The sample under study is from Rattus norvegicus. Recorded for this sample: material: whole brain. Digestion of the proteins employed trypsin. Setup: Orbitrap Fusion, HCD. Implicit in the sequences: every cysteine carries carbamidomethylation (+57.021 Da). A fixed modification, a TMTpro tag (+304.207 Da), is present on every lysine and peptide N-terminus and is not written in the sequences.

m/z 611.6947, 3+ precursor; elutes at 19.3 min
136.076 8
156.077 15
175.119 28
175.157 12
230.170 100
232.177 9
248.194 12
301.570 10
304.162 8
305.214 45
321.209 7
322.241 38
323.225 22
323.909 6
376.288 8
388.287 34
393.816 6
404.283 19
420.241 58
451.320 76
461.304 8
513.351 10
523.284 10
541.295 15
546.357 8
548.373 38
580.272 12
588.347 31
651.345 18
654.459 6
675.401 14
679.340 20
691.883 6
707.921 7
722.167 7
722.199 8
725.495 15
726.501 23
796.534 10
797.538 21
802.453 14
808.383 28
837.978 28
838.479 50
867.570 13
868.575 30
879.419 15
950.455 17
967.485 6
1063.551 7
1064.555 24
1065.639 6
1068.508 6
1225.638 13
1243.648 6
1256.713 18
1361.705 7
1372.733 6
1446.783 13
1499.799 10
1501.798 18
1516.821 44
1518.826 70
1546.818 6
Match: DCVEAAKK
Assignment confidence: 0.99
Molecular formula: C61[13C]21H140N14[15N]6O23S
Precursor mass error: -1.4 ppm
Matched intensity: 24%
Cleavages seen: 7 of 7
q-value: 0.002
From protein: Vigilin (Hdlbp, Q9Z1A6)
Precursor neutral mass: 1832.062 Da
Residues the ladder does not order: none
Peak assignments: 305.214 (whole tag); 420.241 (b1); 451.320 (y1); 513.351 (y4 2+); 580.272 (b2); 651.345 (a3); 679.340 (b3); 691.883 (b7 2+); 808.383 (b4); 879.419 (b5); 950.455 (b6)